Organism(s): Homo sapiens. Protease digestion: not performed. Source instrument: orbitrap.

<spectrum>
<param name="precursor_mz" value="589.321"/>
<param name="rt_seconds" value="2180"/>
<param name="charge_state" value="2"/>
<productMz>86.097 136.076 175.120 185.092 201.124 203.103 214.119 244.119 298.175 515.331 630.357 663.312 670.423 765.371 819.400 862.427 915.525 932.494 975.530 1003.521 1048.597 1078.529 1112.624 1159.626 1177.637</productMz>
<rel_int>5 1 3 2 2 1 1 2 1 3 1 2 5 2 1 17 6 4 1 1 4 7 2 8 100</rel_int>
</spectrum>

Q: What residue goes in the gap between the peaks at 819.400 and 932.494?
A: The gap comes to 113.094. The residue that fits is leucine or isoleucine (L/I), residue mass 113.084.

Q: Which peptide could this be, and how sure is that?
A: EVYRDGVIAR (confidence 0.99)

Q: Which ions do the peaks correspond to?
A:
  175.12 y1 +R
  515.33 y5
  630.36 y6 +D
  1048.60 y9 +VYR
  663.31 b5
  819.40 b7 +GV
  932.49 b8 +I
  1003.52 b9 +A
  201.12 a2
  975.53 a9
  1177.64 parent
  86.10 L/I immonium
  136.08 Y immonium

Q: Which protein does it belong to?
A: Ligand of Numb protein X 2 (LNX2, Q8N448), residues 264 to 273.

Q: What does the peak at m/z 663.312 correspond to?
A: That's b5 at m/z 663.312, in other words the first 5 residues (EVYRD), charge 1+.

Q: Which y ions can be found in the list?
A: y1, y5, y6 and y9.